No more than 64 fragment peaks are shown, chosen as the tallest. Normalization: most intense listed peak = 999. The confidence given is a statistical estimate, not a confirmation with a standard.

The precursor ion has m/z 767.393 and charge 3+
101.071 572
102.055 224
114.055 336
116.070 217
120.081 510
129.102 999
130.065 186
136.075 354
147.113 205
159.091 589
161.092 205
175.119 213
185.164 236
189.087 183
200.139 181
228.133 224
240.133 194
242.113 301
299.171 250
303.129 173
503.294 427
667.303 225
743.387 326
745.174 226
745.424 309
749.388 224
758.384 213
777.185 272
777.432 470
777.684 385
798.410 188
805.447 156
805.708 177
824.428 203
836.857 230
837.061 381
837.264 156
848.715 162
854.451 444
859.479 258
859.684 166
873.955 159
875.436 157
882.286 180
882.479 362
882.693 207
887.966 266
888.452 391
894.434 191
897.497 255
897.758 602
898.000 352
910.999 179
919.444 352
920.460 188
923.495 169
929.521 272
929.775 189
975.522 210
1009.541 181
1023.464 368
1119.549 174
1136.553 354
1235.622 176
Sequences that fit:
1. [Acetyl]-AQPAAAAAATGAAVIEQVQC[Carbamidomethyl]FGR [90%]
Elemental formula: C98H158N30O32S; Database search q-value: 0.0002; Neutral mass: 2299.157 Da; Residues whose order the peaks leave open: P3-A13, Q17-V18, Q19-G22
Peak annotations: 101.07 = imm. Q | 102.06 = imm. E | 114.06 = b1 | 120.08 = imm. F | 175.12 = y1 | 242.11 = b2 | 667.30 = y5 | 894.43 = y7 | 1023.46 = y8 | 1136.55 = y9 | 1235.62 = y10

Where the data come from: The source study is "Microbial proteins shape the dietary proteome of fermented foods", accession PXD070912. Sample details: material: tempeh; extract: SDS lysate, S-Trap tryptic peptides. Proteolysis: trypsin. Measured on Orbitrap Exploris 480 (HCD).